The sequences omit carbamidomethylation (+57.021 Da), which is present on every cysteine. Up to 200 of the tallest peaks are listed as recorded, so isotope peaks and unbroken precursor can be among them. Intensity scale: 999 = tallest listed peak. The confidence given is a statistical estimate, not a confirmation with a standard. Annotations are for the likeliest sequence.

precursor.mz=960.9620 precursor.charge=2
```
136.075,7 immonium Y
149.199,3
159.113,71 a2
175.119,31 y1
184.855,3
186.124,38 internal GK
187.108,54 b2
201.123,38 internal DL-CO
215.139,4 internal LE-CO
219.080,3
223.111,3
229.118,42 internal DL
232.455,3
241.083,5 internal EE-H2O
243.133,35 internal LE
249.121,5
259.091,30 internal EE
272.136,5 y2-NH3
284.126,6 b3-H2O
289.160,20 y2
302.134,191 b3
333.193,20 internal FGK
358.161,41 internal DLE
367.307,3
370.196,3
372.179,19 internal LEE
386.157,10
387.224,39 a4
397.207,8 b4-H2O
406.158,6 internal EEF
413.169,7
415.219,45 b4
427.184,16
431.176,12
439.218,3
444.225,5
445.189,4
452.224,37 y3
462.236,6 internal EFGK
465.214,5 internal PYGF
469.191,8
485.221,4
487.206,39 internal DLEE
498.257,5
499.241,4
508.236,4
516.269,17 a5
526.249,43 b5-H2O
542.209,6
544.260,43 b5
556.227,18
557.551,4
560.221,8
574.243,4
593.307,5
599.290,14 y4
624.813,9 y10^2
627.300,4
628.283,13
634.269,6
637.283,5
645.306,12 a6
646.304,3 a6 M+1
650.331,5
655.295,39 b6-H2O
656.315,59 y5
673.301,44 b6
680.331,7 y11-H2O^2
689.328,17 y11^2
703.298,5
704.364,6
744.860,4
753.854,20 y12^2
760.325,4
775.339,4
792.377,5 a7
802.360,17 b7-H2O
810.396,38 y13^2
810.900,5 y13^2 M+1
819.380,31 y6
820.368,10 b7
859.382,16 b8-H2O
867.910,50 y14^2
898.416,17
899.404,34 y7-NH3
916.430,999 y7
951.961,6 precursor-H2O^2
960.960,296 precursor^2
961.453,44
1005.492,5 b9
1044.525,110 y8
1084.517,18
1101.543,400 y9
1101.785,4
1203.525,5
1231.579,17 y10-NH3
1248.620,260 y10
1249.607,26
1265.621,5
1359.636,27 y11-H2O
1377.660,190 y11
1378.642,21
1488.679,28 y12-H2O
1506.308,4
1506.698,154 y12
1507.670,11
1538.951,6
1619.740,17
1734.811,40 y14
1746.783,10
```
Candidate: SVDLEEFGKPYGFYNR
ID confidence: almost certain
Bonds covered: 14 of 15
From protein: Aminoglycoside phosphotransferase domain-containing protein (SMACR_00446, A0A8S8ZSL1)
Location: 150-165

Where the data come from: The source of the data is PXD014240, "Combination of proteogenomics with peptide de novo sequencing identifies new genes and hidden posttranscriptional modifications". The sample material stems from Sordaria macrospora. The sample: strain: R19027 (wild type); genotype: wild type; genome: PRJNA391581; material: mycelium; time: 7 days; medium: BMM liquid medium; method: trypsin digestion, pH 8. Enzyme: trypsin.